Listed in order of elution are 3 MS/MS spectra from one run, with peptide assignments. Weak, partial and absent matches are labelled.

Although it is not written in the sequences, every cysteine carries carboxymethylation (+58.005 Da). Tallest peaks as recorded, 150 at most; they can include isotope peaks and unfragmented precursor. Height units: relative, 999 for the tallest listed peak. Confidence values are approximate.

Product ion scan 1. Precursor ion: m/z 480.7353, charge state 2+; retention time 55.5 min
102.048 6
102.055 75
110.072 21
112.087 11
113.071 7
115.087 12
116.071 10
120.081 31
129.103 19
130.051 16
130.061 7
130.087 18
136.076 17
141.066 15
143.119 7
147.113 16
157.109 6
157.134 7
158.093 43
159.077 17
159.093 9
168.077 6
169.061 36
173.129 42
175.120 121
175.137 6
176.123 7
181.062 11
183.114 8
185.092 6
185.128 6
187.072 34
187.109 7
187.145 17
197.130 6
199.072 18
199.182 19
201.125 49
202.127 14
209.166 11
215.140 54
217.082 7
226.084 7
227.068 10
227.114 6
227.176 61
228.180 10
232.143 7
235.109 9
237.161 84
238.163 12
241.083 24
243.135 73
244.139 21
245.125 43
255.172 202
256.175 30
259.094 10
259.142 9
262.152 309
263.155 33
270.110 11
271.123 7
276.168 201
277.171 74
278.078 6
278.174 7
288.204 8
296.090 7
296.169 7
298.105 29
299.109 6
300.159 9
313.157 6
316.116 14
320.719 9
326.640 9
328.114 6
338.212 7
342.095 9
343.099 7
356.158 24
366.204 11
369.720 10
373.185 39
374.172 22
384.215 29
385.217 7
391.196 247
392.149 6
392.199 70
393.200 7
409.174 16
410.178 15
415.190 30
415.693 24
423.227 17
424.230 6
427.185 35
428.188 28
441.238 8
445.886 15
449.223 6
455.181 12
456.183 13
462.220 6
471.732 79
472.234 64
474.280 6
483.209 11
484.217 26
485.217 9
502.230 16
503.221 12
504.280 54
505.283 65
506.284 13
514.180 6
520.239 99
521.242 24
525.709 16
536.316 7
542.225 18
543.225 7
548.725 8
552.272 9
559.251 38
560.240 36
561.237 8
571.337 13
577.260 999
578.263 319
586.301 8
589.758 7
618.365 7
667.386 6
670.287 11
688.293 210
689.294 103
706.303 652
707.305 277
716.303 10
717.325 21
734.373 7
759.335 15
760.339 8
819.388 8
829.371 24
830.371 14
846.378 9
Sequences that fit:
1) [Formyl]-LLEGEESR | 75%
2) none of these | 25%
Measured neutral mass: 959.456 Da
Marked peaks:
m/z 102.055: imm. E
m/z 112.087: imm. R-NH3
m/z 157.109: y_1-H2O
m/z 158.093: y_1-NH3
m/z 159.077: internal EG-CO
m/z 169.061: internal EG-H2O
m/z 175.120: y_1
m/z 176.123: y_1 isotope
m/z 187.072: internal EG
m/z 199.072: internal ES-H2O
m/z 215.140: internal LE-CO
m/z 217.082: internal ES
m/z 227.176: a_2
m/z 228.180: a_2 isotope
m/z 237.161: b_2-H2O
m/z 238.163: b_2-H2O isotope
m/z 241.083: internal EE-H2O
m/z 243.135: internal LE
m/z 244.139: y_2-H2O
m/z 245.125: y_2-NH3
m/z 255.172: b_2
m/z 256.175: b_2 isotope
m/z 259.094: internal EE
m/z 262.152: y_2
m/z 263.155: y_2 isotope
m/z 298.105: internal EGE-H2O
m/z 299.109: internal EGE-H2O isotope
m/z 300.159: internal LEG
m/z 316.116: internal EGE
m/z 366.204: b_3-H2O
m/z 373.185: y_3-H2O
m/z 374.172: y_3-NH3
m/z 384.215: b_3
m/z 385.217: b_3 isotope
m/z 391.196: y_3
m/z 392.199: y_3 isotope
m/z 393.200: y_3 2nd isotope
m/z 423.227: b_4-H2O
m/z 424.230: b_4-H2O isotope
m/z 441.238: b_4
m/z 471.732: p-H2O++
m/z 472.234: p-H2O++ isotope
m/z 502.230: y_4-H2O
m/z 520.239: y_4
m/z 521.242: y_4 isotope
m/z 552.272: b_5-H2O
m/z 559.251: y_5-H2O
m/z 577.260: y_5
m/z 578.263: y_5 isotope
m/z 688.293: y_6-H2O
m/z 689.294: y_6-H2O isotope
m/z 706.303: y_6
m/z 707.305: y_6 isotope
m/z 819.388: y_7

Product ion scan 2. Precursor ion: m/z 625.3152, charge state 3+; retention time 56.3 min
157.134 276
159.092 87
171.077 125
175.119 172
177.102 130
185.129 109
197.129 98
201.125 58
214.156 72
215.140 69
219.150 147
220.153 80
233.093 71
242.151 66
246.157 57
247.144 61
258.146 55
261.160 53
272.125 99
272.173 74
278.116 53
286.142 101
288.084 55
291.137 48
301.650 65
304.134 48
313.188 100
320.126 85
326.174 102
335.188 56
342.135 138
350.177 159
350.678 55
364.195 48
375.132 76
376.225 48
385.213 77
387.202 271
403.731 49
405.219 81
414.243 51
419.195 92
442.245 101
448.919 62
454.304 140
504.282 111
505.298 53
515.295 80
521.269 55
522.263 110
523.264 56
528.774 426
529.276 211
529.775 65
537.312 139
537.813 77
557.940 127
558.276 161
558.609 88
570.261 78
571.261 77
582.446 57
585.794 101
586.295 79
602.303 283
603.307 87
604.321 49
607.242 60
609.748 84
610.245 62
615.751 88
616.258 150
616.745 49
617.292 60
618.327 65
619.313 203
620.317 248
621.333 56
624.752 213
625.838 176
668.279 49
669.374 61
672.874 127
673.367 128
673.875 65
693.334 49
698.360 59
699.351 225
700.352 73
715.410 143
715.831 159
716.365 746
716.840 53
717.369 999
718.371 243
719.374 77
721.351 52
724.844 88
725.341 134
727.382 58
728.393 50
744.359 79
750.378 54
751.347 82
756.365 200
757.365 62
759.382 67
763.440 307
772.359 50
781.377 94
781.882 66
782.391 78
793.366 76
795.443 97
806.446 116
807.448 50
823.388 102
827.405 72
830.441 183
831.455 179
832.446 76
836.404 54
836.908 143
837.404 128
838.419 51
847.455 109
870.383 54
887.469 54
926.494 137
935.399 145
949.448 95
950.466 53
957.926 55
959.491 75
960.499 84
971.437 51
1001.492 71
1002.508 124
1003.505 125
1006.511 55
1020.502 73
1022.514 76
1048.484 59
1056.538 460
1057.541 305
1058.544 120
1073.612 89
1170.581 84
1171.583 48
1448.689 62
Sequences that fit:
1) AIQIS[Formyl]YNPEDLSKPDR | 85%
2) none of these | 15%
Error: +1.1 ppm | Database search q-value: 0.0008 | Measured neutral mass: 1872.924 Da
Marked peaks:
m/z 157.134: a_2
m/z 175.119: y_1
m/z 185.129: b_2
m/z 258.146: y_4++
m/z 313.188: b_3
m/z 387.202: y_3
m/z 515.295: y_4
m/z 528.774: y_9++
m/z 529.276: y_9++ isotope
m/z 529.775: y_9++ 2nd isotope
m/z 585.794: y_10++
m/z 586.295: y_10++ isotope
m/z 619.313: p-H2O+++
m/z 715.410: y_6
m/z 715.831: y_12-H2O++
m/z 724.844: y_12++
m/z 725.341: y_12++ isotope
m/z 781.377: y_13++
m/z 781.882: y_13++ isotope
m/z 830.441: y_7
m/z 836.404: y_14-H2O++
m/z 836.908: y_14-NH3++
m/z 837.404: y_14-NH3++ isotope
m/z 959.491: y_8
m/z 960.499: y_8 isotope
m/z 1056.538: y_9
m/z 1057.541: y_9 isotope
m/z 1058.544: y_9 2nd isotope
m/z 1170.581: y_10
m/z 1171.583: y_10 isotope
m/z 1448.689: y_12

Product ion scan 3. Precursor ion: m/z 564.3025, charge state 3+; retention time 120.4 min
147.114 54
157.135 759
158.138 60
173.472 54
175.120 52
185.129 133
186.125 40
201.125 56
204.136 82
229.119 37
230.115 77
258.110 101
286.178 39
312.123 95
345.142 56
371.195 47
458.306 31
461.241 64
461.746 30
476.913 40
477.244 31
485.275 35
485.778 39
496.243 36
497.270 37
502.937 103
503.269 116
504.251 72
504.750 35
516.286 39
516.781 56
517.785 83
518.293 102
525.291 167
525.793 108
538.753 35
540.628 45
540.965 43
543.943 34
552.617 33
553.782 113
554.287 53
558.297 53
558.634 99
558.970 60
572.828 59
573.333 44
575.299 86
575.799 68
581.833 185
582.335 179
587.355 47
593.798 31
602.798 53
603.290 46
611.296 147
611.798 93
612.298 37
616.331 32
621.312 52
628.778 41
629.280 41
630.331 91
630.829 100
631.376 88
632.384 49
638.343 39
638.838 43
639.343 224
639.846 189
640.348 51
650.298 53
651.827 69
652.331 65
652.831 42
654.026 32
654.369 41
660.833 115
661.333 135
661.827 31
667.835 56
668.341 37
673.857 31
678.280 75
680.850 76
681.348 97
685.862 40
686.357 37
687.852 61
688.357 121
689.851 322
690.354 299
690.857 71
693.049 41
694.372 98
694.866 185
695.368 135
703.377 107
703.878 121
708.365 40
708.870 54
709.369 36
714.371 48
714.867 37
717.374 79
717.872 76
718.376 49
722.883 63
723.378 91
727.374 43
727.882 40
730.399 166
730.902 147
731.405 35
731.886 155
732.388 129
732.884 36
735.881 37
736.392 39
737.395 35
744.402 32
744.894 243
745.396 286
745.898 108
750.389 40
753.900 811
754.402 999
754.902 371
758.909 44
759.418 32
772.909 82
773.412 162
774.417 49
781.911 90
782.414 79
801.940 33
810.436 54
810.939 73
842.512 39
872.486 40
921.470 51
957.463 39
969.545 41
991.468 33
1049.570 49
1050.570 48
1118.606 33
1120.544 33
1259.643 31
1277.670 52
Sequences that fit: none found
Measured neutral mass: 1689.886 Da

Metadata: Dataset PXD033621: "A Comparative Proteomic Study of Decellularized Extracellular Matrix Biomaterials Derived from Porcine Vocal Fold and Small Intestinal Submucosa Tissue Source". Sampled organism(s): Sus scrofa. The sample: material: vocal fold; treatment: decellularized. Digestion was done with trypsin. Instrument: Orbitrap Fusion.